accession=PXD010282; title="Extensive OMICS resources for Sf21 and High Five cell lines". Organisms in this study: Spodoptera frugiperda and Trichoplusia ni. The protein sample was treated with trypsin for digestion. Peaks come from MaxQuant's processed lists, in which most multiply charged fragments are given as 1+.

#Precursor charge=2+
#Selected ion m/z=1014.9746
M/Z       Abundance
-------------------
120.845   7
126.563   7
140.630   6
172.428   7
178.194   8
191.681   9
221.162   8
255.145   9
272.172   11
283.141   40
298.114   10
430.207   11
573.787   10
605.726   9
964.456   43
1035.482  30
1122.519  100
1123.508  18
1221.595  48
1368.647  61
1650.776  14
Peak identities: y2 +PR (272.17) | y9 (964.46) | y10 +A (1035.48) | y12 +VS (1221.60) | y13 +F (1368.65) | y16 +PGQ (1650.78) | b11 (1122.52) | y2-NH3 (255.15) | int(PGQ) (283.14) | int(PGQF) (430.21)
Likeliest peptide: YNTPGQFVSAGESYGQAPR
Confidence: 90%
Monoisotopic mass: 2027.9337 Da; Precursor error: +0.5 ppm; Share of listed intensity explained: 79%; Bond coverage: 7 of 18; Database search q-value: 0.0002; From protein: Double-stranded RNA-specific editase 1-like isoform X3 (LOC113501977, A0A7E5WFC7); Residues: 15-33; Order not shown by the fragments: Y1-T3, P4-Q6, V8-S9, E12-A17, P18-R19